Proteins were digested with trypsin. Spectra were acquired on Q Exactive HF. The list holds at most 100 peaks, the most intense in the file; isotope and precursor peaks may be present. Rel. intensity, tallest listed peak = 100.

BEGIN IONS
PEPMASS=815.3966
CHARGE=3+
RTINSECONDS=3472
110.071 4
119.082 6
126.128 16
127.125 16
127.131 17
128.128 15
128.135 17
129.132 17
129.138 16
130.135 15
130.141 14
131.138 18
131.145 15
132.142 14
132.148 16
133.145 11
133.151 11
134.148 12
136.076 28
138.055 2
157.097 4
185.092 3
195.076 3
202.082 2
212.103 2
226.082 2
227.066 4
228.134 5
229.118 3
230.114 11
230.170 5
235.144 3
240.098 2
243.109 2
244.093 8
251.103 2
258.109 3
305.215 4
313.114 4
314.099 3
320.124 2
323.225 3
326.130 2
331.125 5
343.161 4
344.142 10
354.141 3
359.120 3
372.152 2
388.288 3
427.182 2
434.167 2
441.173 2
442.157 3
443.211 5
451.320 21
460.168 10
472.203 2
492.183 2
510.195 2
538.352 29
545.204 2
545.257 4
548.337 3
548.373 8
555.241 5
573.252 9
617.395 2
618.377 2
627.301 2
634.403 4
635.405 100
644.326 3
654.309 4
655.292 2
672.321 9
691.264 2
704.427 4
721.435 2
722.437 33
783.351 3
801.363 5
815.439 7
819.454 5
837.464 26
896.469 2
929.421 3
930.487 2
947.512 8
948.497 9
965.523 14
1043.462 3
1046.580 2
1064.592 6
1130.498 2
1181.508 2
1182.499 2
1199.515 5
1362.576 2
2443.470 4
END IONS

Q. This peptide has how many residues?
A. Its length is 19 residues.

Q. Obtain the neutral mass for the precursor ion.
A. Take the m/z, subtract 1.00728, multiply what remains by 3, and you get 2443.168 Da.

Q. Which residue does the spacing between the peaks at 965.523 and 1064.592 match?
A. Gap 99.069: valine (V), residue mass 99.068.

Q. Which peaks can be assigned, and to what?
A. 451.32 = y1+; 538.35 = y2+; 635.41 = y3+; 722.44 = y4+; 837.46 = y5+; 965.52 = y6+; 1064.59 = y7+; 230.11 = b2+; 460.17 = b4+; 573.25 = b5+; 672.32 = b6+; 801.36 = b7+; 929.42 = b8+; 1043.46 = b9+; 1130.50 = b10+; 617.40 = y3-H2O+; 618.38 = y3-NH3+; 704.43 = y4-H2O+; 819.45 = y5-H2O+; 947.51 = y6-H2O+; 948.50 = y6-NH3+; 1046.58 = y7-H2O+; 212.10 = b2-H2O+; 442.16 = b4-H2O+; 555.24 = b5-H2O+; 654.31 = b6-H2O+; 655.29 = b6-NH3+; 783.35 = b7-H2O+; 1199.52 = b11-H2O+; 1362.58 = b12-H2O+; 545.26 = a5+; 644.33 = a6+; 157.10 = int. SP-CO; 185.09 = int. SP; 202.08 = int. NS; 228.13 = int. VQ; 229.12 = int. DL; 240.10 = int. EQ-H2O; 243.11 = int. QN; 244.09 = int. QD; 251.10 = int. SY; 258.11 = int. EQ; 313.11 = int. QDS-H2O; 331.13 = int. QDS; 343.16 = int. VQD; 354.14 = int. EQN-H2O; 359.12 = int. QDD; 372.15 = int. EQN; 443.21 = int. DDLV; 472.20 = int. QDDL; 136.08 = imm. Y; 305.22 = cleaved tag; 126.13 = reporter ion; 127.13 = reporter ion; 127.13 = reporter ion; 128.13 = reporter ion; 128.14 = reporter ion; 129.13 = reporter ion; 129.14 = reporter ion; 130.14 = reporter ion; 130.14 = reporter ion; 131.14 = reporter ion; 131.15 = reporter ion; 132.14 = reporter ion; 132.15 = reporter ion; 133.15 = reporter ion; 133.15 = reporter ion; 134.15 = reporter ion

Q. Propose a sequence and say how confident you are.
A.
  TQDDLVEQNSSYVQDSPSK[+304.2071] (99%)

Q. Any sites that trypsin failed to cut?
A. Zero.

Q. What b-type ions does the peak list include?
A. b2, b4, b5, b6, b7, b8, b9 and b10.